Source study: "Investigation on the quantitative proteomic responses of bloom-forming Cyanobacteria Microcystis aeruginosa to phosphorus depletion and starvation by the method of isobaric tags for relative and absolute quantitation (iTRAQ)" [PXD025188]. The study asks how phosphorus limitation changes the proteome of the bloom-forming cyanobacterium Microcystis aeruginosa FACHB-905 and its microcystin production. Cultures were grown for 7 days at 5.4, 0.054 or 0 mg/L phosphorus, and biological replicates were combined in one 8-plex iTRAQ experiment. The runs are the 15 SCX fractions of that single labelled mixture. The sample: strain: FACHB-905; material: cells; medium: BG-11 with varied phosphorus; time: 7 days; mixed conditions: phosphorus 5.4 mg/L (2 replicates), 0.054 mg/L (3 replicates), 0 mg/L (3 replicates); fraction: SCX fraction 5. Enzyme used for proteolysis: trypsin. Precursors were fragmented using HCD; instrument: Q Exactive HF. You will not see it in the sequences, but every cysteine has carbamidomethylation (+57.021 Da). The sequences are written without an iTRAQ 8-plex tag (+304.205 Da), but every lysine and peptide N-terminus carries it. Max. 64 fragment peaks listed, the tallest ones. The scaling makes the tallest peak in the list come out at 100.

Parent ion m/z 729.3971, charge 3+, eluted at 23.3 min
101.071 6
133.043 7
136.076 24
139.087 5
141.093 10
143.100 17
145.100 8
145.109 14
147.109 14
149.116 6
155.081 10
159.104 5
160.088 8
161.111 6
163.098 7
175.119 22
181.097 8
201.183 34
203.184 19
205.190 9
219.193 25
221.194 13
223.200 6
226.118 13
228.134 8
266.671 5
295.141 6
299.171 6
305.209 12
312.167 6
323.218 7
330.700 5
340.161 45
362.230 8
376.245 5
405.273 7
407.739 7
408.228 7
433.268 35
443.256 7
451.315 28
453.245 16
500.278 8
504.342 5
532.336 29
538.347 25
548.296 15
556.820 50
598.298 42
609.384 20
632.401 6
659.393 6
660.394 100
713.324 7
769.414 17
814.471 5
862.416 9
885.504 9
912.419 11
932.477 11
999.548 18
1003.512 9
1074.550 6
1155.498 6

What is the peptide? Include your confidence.
GAVQPGANLAAYCASK (high)

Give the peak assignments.
imm(Q) 101.071
imm(C(cam)) 133.043
imm(Y) 136.076
internal PGA 226.118
internal AVQ 299.171
whole tag 305.209
internal PGAN 340.161
b1 362.230
a2 405.273
b2 433.268
y1 451.315
internal PGANL 453.245
a3 504.342
b3 532.336
y2 538.347
y3 609.384
a4 632.401
b4 660.394
y4 769.414
b6 814.471
b7 885.504
y5 932.477
b8 999.548
y6 1003.512
y7 1074.550

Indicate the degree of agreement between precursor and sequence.
The error is -3.7 ppm relative to the theoretical m/z of 729.3998.

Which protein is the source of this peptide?
Short-chain dehydrogenase/reductase family oxidoreductase (MAE_14650, B0JU99), residues 138 to 153.